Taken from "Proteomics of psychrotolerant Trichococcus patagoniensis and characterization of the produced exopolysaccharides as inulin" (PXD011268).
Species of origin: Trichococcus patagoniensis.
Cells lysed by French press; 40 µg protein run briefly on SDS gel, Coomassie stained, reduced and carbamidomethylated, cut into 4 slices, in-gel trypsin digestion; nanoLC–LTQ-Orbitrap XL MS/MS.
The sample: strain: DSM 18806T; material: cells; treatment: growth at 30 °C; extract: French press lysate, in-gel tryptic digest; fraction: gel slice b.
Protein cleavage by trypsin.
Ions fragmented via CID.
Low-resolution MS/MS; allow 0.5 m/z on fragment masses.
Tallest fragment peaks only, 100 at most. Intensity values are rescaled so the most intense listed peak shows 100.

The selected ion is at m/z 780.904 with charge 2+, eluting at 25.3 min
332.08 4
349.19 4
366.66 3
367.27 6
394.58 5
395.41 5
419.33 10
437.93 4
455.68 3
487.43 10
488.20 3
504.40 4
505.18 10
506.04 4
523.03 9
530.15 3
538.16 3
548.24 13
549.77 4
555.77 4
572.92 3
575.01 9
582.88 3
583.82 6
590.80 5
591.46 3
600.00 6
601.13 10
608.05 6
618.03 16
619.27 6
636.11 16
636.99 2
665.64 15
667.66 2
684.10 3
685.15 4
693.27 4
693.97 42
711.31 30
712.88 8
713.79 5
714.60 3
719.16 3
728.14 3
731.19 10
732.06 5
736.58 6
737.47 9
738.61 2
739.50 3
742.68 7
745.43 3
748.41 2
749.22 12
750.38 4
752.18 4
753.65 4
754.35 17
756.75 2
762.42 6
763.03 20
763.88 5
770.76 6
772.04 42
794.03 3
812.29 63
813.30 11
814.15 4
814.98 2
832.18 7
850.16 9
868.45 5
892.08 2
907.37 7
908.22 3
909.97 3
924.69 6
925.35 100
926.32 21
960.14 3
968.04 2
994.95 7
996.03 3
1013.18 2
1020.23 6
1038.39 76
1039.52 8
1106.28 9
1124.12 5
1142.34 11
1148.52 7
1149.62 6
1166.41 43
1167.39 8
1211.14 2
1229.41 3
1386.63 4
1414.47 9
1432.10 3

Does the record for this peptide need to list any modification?
No, none to report.

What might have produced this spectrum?
SSGYQILTYESGKK
Match probability: 99%

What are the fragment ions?
332.08: y3, 505.18: b5-H2O, 523.03: b5, 530.15: y5-H2O, 548.24: y5, 608.05: a6, 618.03: b6-H2O, 636.11: b6, 636.99: b6 iso1, 693.27: y6-H2O, 693.97: y12++, 711.31: y6, 731.19: b7-H2O, 732.06: b7-H2O iso1, 737.47: y13++, 749.22: b7, 750.38: b7 iso1, 772.04: prec-H2O++, 812.29: y7, 813.30: y7 iso1, 832.18: b8-H2O, 850.16: b8, 907.37: y8-H2O, 925.35: y8, 926.32: y8 iso1, 1038.39: y9, 1039.52: y9 iso1, 1142.34: b10, 1148.52: y10-H2O, 1149.62: y10-H2O iso1, 1166.41: y10, 1167.39: y10 iso1, 1229.41: b11, 1386.63: y12, 1414.47: b13

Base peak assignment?
You are looking at y8 at m/z 925.35, which corresponds to the last 8 residues (LTYESGKK), charge 1+.

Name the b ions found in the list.
b5, b6, b7, b8, b10, b11 and b13.

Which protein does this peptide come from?
Zn/Cd-binding protein ZinT (C8U37_102151, A0A2T5IQG2), residues 289 to 302.